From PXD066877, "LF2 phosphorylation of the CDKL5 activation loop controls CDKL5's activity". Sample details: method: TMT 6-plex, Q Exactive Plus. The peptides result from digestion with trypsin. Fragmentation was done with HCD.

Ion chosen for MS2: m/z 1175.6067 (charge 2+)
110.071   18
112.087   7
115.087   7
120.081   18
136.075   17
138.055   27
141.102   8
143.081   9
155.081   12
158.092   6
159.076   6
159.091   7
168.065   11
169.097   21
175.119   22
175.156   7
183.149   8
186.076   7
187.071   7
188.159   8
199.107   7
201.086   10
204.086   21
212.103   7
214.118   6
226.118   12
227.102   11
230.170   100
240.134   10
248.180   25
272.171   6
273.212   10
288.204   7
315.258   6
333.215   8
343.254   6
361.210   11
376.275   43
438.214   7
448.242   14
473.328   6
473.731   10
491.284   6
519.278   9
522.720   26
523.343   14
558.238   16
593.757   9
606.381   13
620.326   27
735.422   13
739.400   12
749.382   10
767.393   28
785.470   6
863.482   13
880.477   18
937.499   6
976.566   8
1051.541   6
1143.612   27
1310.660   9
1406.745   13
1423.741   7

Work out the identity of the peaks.
376.275 [y1 +K[+229.1629]]; 523.343 [y2 +F]; 361.210 [b1 +[+229.1629]-M]; 448.242 [b2 +S]; 519.278 [b3 +A]; 620.326 [b4 +T]; 767.393 [b5 +F]; 880.477 [b6 +I]; 937.499 [b7 +G]; 1051.541 [b8 +N]; 1310.660 [b11 +STA]; 1423.741 [b12 +I]; 606.381 [y3-CH4SO]; 735.422 [y4-CH4SO]; 863.482 [y5-CH4SO]; 976.566 [y6-CH4SO]; 1406.745 [y11-CH4SO]; 749.382 [b5-H2O]; 333.215 [a1]; 491.284 [a3]; 739.400 [a5]; 1143.612 [prec-CH4SO²⁺]; 120.081 [imm. F]; 230.170 [whole tag]

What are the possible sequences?
[+229.1629]-MSATFIGNSTAIQEM[+15.9949]FK[+229.1629] (0.90)

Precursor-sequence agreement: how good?
The m/z calculates to 1175.6130, so the error is -5.4 ppm.

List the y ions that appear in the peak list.
y1 and y2.